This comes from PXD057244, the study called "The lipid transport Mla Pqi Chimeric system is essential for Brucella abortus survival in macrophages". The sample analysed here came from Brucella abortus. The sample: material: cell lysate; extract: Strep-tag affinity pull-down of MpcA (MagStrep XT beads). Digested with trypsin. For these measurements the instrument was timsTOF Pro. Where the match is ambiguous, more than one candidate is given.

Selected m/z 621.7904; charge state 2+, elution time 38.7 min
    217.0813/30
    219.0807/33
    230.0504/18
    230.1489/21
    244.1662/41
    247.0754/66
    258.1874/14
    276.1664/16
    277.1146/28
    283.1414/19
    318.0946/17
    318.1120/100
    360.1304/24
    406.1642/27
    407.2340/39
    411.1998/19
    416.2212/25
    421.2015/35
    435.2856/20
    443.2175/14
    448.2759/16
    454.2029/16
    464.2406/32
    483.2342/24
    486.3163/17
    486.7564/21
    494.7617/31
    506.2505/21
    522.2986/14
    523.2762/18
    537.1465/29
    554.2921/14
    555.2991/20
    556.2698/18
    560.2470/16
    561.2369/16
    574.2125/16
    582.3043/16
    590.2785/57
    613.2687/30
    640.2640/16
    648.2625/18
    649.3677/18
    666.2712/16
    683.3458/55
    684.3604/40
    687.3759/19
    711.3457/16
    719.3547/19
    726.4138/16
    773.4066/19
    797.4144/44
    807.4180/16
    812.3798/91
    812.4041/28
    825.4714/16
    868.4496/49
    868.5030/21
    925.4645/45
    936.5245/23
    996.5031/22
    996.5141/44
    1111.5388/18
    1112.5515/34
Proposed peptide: MDALEEFYPK - firm
Formula: C57H83N11O18S; Calculated monoisotopic mass: 1241.5638 Da; Explained intensity: 36%; Cleavages seen: 8 of 9; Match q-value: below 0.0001; Taxon: Brucella abortus
Peaks accounted for: y2 = 244.1662 | y3 = 407.2340 | y4 = 554.2921 | y5 = 683.3458 | y6 = 812.3798 | y7 = 925.4645 | y8 = 996.5031 | y9 = 1111.5388 | y9++ = 556.2698 | b2 = 247.0754 | b3 = 318.1120 | b5 = 560.2470 | a2 = 219.0807 | precursor-NH3++ = 613.2687 | int(EEF) = 406.1642 | int(ALEE) = 443.2175